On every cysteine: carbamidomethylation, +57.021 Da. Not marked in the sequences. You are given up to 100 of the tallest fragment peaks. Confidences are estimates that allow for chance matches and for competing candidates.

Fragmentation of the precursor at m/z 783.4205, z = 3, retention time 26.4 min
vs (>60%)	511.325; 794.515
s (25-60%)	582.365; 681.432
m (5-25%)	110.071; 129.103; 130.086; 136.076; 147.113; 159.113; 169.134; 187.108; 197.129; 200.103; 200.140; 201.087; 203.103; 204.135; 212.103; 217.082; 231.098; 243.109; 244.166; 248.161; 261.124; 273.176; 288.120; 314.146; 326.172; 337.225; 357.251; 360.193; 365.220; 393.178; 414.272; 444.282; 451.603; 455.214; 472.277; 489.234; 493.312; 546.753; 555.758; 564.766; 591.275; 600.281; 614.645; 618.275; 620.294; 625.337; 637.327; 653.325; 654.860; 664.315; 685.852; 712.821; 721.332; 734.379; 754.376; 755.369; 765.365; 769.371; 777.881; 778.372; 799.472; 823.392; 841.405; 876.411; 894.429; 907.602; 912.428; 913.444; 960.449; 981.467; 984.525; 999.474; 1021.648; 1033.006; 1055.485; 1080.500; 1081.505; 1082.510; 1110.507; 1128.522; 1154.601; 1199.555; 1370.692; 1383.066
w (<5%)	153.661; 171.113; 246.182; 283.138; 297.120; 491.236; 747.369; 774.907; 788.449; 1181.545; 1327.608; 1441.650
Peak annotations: [(147.113, "y1"), (357.251, "y3"), (414.272, "y4"), (511.325, "y5"), (582.365, "y6"), (681.432, "y7"), (794.515, "y8"), (907.602, "y9"), (1021.648, "y10"), (231.098, "b2"), (653.325, "b6"), (754.376, "b7"), (841.405, "b8"), (999.474, "b10"), (1128.522, "b11"), (564.766, "b11²⁺"), (1199.555, "b12"), (600.281, "b12²⁺"), (1327.608, "b13"), (664.315, "b13²⁺"), (1441.650, "b14"), (721.332, "b14²⁺"), (777.881, "b15²⁺"), (129.103, "y1-H2O"), (130.086, "y1-NH3"), (326.172, "b3-H2O"), (823.392, "b8-H2O"), (894.429, "b9-H2O"), (981.467, "b10-H2O"), (491.236, "b10-H2O²⁺"), (1110.507, "b11-H2O"), (555.758, "b11-H2O²⁺"), (1181.545, "b12-H2O"), (591.275, "b12-H2O²⁺"), (712.821, "b14-NH3²⁺"), (769.371, "b15-NH3²⁺"), (203.103, "a2"), (625.337, "a6"), (171.113, "int VA"), (200.103, "int AQ"), (201.087, "int EA"), (217.082, "int SE"), (243.109, "int QN"), (288.120, "int ASE"), (314.146, "int AQN"), (365.220, "int PGPI"), (110.071, "H immonium")]
Shortlist:
  TELTHATSASEAQNILVAPGPIK (confident)
PTMs: none
Molecular formula: C102H170N28O35
Error: +0.6 ppm
Intensity explained: 61%
Bond coverage: 16 of 22
Protein: Protein GVP36 (GVP36, P40531)
Organism: Saccharomyces cerevisiae
Precursor neutral mass: 2347.240 Da
Termini: one end was not made by the enzyme
Stretches of unproven order: T1-E2, L3-A6, A9-S10, P21-I22

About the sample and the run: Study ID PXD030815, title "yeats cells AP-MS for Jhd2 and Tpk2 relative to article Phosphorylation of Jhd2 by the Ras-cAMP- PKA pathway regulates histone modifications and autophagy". Organism(s): Saccharomyces cerevisiae. Sample conditions: material: affinity-purified protein complexes from cell lysate; medium: YPD rich medium; time: grown to OD600 1.0; extract: anti-FLAG or IgG bead affinity purification, on-bead trypsin digest. Protein cleavage by trypsin. Spectra from Q Exactive HF, fragmentation method HCD.